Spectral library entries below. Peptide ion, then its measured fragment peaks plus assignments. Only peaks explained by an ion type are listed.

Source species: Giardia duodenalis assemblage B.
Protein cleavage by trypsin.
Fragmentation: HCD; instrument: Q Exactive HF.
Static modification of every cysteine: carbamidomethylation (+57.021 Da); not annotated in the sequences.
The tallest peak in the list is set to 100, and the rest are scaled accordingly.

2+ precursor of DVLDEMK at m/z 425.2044
72.081 20 immonium V
84.045 10 immonium E-H2O
84.081 15 immonium K-NH3
86.097 100 immonium L/I
88.040 5 a1+
102.055 3 immonium E
104.053 9 immonium M
129.102 25 y1-H2O+
130.086 10 y1-NH3+
147.113 26 y1+
187.108 95 a2+
215.103 13 b2+
260.140 2 y2-H2O+
278.153 14 y2+
310.176 2 b3-H2O+
318.154 2 y5++
358.161 13 int(LDE)
389.185 6 y3-H2O+
407.196 6 y3+
489.201 2 int(LDEM)
522.222 7 y4+
617.299 4 y5-H2O+
635.310 30 y5+
Posterior probability: 99%

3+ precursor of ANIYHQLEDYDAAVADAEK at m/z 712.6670
147.113 21 y1+
158.092 13 a2+
159.076 11 int(DA-CO)
169.061 18 b2-NH3+
171.113 10 int(AV)
186.087 72 b2+
187.071 17 int(DA)
200.138 6 int(NI-CO)
201.086 9 int(AE)
227.066 9 int(ED-H2O)
228.134 7 int(NI)
242.149 10 int(QL)
245.077 7 int(ED)
251.102 37 int(DY-CO)
258.108 22 int(DAA)
258.144 11 y2-H2O+
266.124 12 int(HQ)
276.155 17 y2+
279.097 35 int(DY)
286.138 7 int(VAD)
299.170 15 b3+
301.130 15 int(YH)
347.193 37 y3+
350.132 7 int(YDA)
357.176 15 int(DAAV)
387.148 8 int(ADAE)
394.123 19 int(DYD)
429.189 12 int(YHQ)
462.219 33 y4+
486.220 8 int(QLED)
523.167 6 int(EDYD)
533.257 96 y5+
542.270 8 int(IYHQ)
542.755 12 b9++
599.293 19 b5+
632.325 100 y6+
681.802 18 b11++
703.361 93 y7+
710.328 6 b6-NH3+
727.352 27 b6+
774.400 63 y8+
823.406 6 b7-NH3+
840.435 25 b7+
889.426 43 y9+
952.446 5 b8-NH3+
969.477 25 b8+
1052.494 10 y10+
1067.479 9 b9-NH3+
1084.502 55 b9+
1362.587 15 b11+
Posterior probability: 99%